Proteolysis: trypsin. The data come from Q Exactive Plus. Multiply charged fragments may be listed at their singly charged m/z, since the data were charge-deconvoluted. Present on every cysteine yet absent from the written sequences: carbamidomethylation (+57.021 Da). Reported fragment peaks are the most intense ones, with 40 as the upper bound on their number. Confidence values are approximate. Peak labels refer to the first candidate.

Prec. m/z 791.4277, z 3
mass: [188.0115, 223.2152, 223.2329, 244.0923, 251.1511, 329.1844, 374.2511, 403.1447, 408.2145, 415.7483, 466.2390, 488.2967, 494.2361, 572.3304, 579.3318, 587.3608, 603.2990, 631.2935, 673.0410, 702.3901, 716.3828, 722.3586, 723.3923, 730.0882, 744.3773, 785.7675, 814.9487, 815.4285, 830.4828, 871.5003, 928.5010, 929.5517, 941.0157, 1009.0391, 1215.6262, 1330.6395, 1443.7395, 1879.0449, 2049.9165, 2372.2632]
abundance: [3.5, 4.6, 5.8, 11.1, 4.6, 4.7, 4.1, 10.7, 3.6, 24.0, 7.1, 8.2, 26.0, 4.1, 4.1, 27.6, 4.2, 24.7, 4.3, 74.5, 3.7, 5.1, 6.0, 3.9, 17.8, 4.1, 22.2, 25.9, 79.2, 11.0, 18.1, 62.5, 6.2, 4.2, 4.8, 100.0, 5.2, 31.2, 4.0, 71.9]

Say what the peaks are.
[(374.2511, "y3"), (488.2967, "y4"), (587.3608, "y5"), (702.3901, "y6"), (830.4828, "y7"), (415.7483, "y7^2"), (929.5517, "y8"), (579.3318, "y10^2"), (814.9487, "y15^2"), (871.5003, "y16^2"), (1879.0449, "y17"), (244.0923, "b3"), (494.2361, "b5"), (631.2935, "b6"), (744.3773, "b7"), (815.4285, "b8"), (408.2145, "b8^2"), (928.5010, "b9"), (1215.6262, "b12"), (1330.6395, "b13"), (1443.7395, "b14"), (722.3586, "b14^2"), (466.2390, "a5"), (603.2990, "a6"), (716.3828, "a7"), (785.7675, "precursor-17^3"), (2372.2632, "precursor"), (251.1511, "internal IH"), (403.1447, "internal TADD")]

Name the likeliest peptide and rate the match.
GEGIHHIAITADDIVKDVNRAK (99%)

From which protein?
Methylmalonyl-CoA epimerase (NVIE_028610, A0A060HPR9), residues 71 to 92.